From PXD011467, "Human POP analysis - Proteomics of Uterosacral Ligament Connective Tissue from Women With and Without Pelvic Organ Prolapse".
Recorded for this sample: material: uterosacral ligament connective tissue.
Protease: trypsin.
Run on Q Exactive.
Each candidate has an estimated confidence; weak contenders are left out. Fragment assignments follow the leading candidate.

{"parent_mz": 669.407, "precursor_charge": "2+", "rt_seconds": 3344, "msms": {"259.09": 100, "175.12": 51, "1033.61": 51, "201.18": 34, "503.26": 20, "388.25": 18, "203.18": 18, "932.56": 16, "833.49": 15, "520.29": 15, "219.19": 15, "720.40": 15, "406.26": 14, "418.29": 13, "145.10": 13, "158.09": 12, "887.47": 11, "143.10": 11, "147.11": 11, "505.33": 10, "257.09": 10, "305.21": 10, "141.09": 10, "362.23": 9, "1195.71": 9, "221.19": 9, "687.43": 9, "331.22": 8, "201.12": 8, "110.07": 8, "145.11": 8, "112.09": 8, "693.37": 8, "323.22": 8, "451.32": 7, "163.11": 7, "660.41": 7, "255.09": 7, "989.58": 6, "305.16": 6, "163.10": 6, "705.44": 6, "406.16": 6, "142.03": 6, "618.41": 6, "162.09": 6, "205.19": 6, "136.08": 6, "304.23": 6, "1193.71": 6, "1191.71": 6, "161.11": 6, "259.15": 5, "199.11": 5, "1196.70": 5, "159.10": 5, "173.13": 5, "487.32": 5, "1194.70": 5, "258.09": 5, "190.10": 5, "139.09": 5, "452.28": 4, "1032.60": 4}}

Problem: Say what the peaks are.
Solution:
175.12	y1
520.29	y4
720.40	y6
833.49	y7
932.56	y8
406.26	b1
505.33	b2
618.41	b3
705.44	b4
158.09	y1-NH3
305.16	y2-NH3
503.26	y4-NH3
487.32	b2-H2O
687.43	b4-H2O
660.41	prec-H2O(2+)
112.09	immonium R-NH3

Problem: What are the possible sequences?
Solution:
1. [iTRAQ8plex]-TVISLPTFR: confident, 99%